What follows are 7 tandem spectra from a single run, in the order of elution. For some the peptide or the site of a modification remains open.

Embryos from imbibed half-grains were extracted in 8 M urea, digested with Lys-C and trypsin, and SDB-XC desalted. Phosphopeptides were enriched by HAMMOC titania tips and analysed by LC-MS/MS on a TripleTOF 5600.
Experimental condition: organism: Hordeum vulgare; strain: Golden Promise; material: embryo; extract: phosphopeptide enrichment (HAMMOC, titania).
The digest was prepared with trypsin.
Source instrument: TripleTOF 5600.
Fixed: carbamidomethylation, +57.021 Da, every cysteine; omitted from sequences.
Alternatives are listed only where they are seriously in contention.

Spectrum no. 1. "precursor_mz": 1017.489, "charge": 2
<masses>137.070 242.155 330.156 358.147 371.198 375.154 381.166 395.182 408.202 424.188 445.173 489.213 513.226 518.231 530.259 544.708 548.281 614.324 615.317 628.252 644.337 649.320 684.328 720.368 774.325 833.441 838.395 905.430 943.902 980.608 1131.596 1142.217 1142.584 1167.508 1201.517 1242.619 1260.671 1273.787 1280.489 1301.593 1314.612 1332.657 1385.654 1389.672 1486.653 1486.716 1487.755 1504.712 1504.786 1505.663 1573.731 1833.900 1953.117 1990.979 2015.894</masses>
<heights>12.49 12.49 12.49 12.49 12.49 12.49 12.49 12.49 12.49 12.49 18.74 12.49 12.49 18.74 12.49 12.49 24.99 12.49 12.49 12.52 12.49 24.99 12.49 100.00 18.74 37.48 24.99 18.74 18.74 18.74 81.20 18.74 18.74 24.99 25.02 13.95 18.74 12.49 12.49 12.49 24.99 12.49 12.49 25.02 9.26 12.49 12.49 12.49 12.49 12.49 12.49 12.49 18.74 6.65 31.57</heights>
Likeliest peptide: VTSNQDEELGQIATSNATR
Confidence: near certain
Ion assignments: {"y7": 720.37, "y11": 1131.60, "y8": 833.44, "b11": 1201.52, "y13": 1389.67, "y5": 548.28, "y6": 649.32, "b12": 1314.61, "b7": 774.33, "y12": 1260.67, "b6-NH3": 628.25, "b5-NH3": 513.23, "b5": 530.26, "b13": 1385.65, "b14": 1486.72, "y14": 1504.71, "b15": 1573.73}

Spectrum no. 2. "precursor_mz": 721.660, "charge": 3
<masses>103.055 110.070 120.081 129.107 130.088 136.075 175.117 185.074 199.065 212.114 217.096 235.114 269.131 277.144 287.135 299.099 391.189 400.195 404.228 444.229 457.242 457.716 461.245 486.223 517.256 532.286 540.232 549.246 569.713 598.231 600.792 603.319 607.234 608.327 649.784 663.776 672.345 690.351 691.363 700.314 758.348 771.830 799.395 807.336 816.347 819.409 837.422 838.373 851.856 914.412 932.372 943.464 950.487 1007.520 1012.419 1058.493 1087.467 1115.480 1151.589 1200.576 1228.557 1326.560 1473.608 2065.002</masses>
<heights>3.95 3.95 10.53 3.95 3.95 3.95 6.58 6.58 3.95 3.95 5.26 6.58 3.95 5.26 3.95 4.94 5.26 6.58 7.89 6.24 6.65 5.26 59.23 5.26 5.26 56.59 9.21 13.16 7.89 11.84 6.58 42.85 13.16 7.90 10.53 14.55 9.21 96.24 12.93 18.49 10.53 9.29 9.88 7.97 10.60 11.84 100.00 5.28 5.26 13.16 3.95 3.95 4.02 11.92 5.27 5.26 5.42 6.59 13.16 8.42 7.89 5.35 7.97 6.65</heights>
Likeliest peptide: HRYSSS[Phospho]VDGSGLFSAAGSAAR
Confidence: toss-up
Other possibilities: HRYSS[Phospho]SVDGSGLFSAAGSAAR, long shot; HRYS[Phospho]SSVDGSGLFSAAGSAAR, long shot
These differ only in where the modification sits.
Ion assignments (top candidate): {"y9": 837.42, "y8": 690.35, "y5": 461.25, "y6": 532.29, "y7": 603.32, "b6-H3PO4": 700.31, "b12++": 663.78, "b11++": 607.23, "b8-H3PO4": 914.41, "y13": 1151.59, "y11": 1007.52, "b11-H2O++": 598.23, "y9-H2O": 819.41, "b15++": 816.35, "F immonium": 120.08, "b7-H3PO4": 799.40, "b14-H2O++": 771.83, "y8-H2O": 672.35, "b15-H2O++": 807.34, "b13": 1473.61, "y4": 404.23, "b10-H2O++": 569.71, "b12-H3PO4": 1228.56, "b11-H3PO4": 1115.48, "y1": 175.12, "b7-H3PO4++": 400.20, "b12": 1326.56, "b2-NH3": 277.14, "b8-H3PO4++": 457.72, "b9-H3PO4++": 486.22, "b16++": 851.86, "y10": 950.49, "H immonium": 110.07, "Y immonium": 136.08, "internal-SAAG": 287.14}

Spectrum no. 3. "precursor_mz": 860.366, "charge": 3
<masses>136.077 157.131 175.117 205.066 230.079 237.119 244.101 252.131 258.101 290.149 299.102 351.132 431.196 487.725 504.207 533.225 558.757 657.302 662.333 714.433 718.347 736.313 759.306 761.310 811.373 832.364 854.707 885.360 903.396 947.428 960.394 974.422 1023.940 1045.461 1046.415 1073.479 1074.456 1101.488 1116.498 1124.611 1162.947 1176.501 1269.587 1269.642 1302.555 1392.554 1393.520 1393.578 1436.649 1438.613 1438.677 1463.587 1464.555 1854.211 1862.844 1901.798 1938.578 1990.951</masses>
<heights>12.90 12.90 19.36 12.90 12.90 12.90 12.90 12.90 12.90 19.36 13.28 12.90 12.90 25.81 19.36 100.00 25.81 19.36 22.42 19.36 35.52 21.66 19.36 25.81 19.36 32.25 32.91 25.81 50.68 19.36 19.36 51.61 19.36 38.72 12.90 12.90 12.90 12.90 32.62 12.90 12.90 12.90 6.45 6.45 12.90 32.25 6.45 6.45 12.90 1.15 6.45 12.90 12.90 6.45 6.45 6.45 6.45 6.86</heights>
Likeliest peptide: M[Oxidation]GLGEAADAAAAAADNSENDGKPSENS
Confidence: very likely
Ion assignments: {"y5": 533.23, "b11": 974.42, "b10": 903.40, "b12": 1045.46, "y7": 718.35, "b13": 1116.50, "b9": 832.36, "y13": 1392.55, "b8": 761.31, "b10-H2O": 885.36, "a3": 290.15, "b5": 504.21, "y15-NH3++": 759.31, "b22++": 1023.94, "b2": 205.07, "internal-DN": 230.08, "b15": 1302.56, "y14": 1463.59}

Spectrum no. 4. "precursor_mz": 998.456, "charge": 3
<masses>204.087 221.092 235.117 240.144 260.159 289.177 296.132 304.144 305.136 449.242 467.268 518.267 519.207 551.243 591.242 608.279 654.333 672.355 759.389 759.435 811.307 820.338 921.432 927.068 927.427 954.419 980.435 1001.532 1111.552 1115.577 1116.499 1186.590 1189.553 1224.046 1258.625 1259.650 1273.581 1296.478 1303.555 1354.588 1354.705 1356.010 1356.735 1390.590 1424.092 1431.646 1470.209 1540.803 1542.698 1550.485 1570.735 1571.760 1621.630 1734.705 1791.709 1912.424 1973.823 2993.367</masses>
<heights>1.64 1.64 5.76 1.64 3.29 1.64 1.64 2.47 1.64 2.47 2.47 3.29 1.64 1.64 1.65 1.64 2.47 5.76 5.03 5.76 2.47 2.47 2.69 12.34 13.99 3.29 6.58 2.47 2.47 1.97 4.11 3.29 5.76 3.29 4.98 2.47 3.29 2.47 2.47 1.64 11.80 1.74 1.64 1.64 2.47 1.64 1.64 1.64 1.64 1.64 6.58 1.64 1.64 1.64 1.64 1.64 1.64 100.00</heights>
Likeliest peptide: TLPHS[Phospho]PDVNSTGHSEPAANLESPLGEEK
Confidence: very likely
Ion assignments: {"y13": 1354.71, "y15": 1570.74, "y6": 672.36, "y23++": 1189.55, "y7": 759.39, "b5-H3PO4": 518.27, "y11": 1186.59, "y24-H3PO4++": 1224.05, "b4": 449.24, "b15++": 820.34, "y9": 1001.53, "y10": 1115.58}

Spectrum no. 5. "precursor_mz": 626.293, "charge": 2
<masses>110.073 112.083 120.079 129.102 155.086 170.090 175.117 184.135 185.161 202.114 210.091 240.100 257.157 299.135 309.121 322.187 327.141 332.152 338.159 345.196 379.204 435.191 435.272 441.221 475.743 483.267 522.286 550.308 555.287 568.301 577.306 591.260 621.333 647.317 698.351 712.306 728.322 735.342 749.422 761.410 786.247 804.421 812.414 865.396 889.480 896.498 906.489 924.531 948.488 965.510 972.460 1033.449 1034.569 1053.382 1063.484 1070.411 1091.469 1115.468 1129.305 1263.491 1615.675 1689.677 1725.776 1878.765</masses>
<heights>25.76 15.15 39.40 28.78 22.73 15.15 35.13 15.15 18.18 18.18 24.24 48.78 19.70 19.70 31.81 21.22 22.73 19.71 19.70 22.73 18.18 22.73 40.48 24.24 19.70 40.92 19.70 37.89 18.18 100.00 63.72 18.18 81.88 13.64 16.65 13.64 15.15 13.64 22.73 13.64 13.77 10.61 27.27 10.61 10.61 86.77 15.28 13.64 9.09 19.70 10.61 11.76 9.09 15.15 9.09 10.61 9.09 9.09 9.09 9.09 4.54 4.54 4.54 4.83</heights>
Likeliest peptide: STS[Phospho]FKADIFR
Confidence: near certain
Ion assignments: {"y7": 896.50, "y5": 621.33, "precursor-H3PO4++": 577.31, "y8-H3PO4++": 483.27, "y3": 435.27, "F immonium": 120.08, "y4": 550.31, "y1": 175.12, "y6": 749.42, "y2": 322.19, "y8-H3PO4": 965.51, "y8": 1063.48}

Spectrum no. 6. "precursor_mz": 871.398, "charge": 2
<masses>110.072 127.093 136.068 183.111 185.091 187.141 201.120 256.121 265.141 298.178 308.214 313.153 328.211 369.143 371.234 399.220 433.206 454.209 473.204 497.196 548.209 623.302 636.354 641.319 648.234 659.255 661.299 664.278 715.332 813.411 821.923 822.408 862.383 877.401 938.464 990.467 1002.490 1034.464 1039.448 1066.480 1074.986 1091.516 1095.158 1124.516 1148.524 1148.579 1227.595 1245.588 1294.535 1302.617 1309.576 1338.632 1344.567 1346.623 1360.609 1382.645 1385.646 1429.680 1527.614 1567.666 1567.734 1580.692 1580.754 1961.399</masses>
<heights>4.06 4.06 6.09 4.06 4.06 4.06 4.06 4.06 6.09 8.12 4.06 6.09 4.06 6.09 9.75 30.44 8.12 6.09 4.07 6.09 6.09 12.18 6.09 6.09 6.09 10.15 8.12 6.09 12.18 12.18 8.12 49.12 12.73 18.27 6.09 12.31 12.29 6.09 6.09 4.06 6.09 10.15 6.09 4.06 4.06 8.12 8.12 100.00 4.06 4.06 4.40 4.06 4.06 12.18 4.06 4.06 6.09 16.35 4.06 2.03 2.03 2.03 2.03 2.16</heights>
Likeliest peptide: TLT[Phospho]TPGTLTDLDEER
Confidence: likely
Other possibilities: TLTT[Phospho]PGTLTDLDEER, long shot; T[Phospho]LTTPGTLTDLDEER, long shot
These differ only in where the modification sits.
Ion assignments (top candidate): {"y11": 1245.59, "precursor-H3PO4++": 822.41, "b4-H3PO4": 399.22, "y7": 877.40, "y13-H3PO4": 1429.68, "precursor-H2O++": 862.38, "y8": 990.47, "y11++": 623.30, "y13-H3PO4++": 715.33, "y12": 1346.62, "y9": 1091.52, "b3-H3PO4": 298.18, "y3": 433.21, "y5": 661.30, "y11-H2O": 1227.60, "b4": 497.20, "b12": 1309.58, "a2": 187.14, "y10": 1148.52, "b14": 1567.67}

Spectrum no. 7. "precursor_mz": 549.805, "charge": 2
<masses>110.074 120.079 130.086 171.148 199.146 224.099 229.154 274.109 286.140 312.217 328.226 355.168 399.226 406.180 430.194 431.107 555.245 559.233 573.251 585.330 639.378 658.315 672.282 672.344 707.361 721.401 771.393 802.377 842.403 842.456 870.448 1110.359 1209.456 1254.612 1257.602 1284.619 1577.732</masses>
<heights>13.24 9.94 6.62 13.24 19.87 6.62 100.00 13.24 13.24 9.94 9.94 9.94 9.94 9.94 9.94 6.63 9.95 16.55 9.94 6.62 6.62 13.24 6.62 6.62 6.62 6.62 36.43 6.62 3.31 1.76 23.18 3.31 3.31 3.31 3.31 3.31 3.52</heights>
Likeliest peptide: VVIADSGEVPL
Confidence: very likely
Ion assignments: {"y2": 229.15, "b8": 771.39, "b9": 870.45, "b2": 199.15, "a2": 171.15, "internal-GEV": 286.14, "y3": 328.23, "internal-VIAD": 399.23, "b6": 585.33}